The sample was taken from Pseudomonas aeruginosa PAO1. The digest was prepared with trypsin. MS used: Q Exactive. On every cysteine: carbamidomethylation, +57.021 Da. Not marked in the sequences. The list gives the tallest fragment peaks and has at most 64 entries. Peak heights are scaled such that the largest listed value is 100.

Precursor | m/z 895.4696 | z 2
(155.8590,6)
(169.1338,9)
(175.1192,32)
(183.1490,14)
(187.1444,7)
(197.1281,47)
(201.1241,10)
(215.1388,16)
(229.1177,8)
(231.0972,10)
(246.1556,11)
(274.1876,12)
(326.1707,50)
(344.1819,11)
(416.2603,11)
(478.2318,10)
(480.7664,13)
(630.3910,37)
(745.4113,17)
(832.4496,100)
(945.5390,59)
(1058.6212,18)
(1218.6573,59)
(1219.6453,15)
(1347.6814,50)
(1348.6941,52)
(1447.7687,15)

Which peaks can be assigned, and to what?
175.1192 is y1, 187.1444 is a2, 197.1281 is b2-H2O, 201.1241 is int(IS), 215.1388 is b2, 229.1177 is int(EV), 231.0972 is int(TE), 246.1556 is y2, 326.1707 is b3-H2O, 344.1819 is b3, 416.2603 is y4, 630.3910 is y6, 745.4113 is y7, 832.4496 is y8, 945.5390 is y9, 1058.6212 is y10, 1218.6573 is y11, 1347.6814 is y12, 1348.6941 is y12 iso1

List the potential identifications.
1) ITEVECLISDLTGIAR (0.99)

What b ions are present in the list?
b2 and b3.

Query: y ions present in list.
y1, y2, y4, y6, y7, y8, y9, y10, y11 and y12.